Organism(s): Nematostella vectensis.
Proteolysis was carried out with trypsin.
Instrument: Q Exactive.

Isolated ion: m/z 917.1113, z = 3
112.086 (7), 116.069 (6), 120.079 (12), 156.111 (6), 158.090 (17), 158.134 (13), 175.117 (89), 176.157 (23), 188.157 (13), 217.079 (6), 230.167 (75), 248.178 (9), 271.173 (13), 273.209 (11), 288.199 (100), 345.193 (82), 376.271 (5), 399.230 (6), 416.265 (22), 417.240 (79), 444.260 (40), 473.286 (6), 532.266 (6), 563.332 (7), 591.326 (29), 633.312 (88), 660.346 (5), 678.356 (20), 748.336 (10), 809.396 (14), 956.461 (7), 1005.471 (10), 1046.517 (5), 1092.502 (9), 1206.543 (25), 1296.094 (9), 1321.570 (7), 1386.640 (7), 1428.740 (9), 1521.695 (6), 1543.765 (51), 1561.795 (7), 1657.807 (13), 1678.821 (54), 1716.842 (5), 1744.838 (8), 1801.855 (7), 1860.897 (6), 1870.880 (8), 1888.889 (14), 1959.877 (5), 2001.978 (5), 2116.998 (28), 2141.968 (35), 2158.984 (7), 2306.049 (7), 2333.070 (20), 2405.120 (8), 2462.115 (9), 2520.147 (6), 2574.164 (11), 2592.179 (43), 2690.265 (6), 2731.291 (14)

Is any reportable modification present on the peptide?
Yes, a TMT 6/10/11-plex tag on the N-terminus and a TMT 6/10/11-plex tag on K8.

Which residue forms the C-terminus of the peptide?
Arginine, R.

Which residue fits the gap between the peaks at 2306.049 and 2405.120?
The gap comes to 99.071. The residue that fits is valine (V), residue mass 99.068.

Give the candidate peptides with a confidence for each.
(+229.16)-DVFSMFDK(+229.16)DNSGSIDTDELR (secure)

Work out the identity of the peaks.
immonium R-NH3	112.086
immonium F	120.079
y_1-NH3	158.090
y_1	175.117
internal DT	217.079
whole tag	230.167
y_2-NH3	271.173
y_2	288.199
b_1	345.193
y_3-H2O	399.230
a_2	416.265
y_3	417.240
b_2	444.260
internal DK(+229.16)	473.286
y_4	532.266
a_3	563.332
b_3	591.326
y_5	633.312
b_4-H2O	660.346
b_4	678.356
y_6	748.336
b_5	809.396
b_6	956.461
y_9	1005.471
y_10	1092.502
y_11	1206.543
y_12	1321.570
b_8	1428.740
b_9	1543.765
b_10	1657.807
y_13	1678.821
a_11	1716.842
b_11	1744.838
b_12	1801.855
a_13	1860.897
b_13-H2O	1870.880
b_13	1888.889
b_14	2001.978
b_15	2116.998
y_17-NH3	2141.968
y_17	2158.984
y_18	2306.049
b_17	2333.070
y_19	2405.120
b_18	2462.115

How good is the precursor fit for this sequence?
The error is -7.2 ppm, given a calculated m/z of 917.1179.

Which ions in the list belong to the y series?
y1, y2, y3, y4, y5, y6, y9, y10, y11, y12, y13, y17, y18 and y19.